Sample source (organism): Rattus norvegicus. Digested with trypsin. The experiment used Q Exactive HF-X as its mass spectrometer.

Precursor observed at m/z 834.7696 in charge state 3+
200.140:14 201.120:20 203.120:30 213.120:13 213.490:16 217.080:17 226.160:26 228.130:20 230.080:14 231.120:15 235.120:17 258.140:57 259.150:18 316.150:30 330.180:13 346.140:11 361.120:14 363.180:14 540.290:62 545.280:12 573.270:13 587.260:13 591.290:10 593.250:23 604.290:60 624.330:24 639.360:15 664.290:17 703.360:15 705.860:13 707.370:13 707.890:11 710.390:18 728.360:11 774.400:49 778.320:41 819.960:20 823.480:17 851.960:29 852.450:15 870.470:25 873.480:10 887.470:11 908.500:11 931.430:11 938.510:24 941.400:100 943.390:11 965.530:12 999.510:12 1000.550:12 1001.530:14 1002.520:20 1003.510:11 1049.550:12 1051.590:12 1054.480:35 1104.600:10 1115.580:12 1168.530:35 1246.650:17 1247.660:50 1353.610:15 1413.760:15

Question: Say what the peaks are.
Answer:
203.120	a2
231.120	b2
346.140	b3
361.120	int MDN
363.180	int PHQ
540.290	y5-CH4SO
545.280	a5
573.270	b5
587.260	y5-NH3
591.290	int PHQID
604.290	y5
639.360	y6-CH4SO
703.360	y6
774.400	y7
819.960	y15-CH4SO²⁺
823.480	y8-CH4SO
851.960	y15²⁺
887.470	y8
908.500	y16²⁺
938.510	y9-CH4SO
965.530	y17²⁺
1002.520	y9
1051.590	y10-CH4SO
1104.600	b10-H2O
1115.580	y10
1413.760	y13-CH4SO

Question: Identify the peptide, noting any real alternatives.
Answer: VMDNLNLPKPHQIDIAVPANM(ox)R
Conf.: firm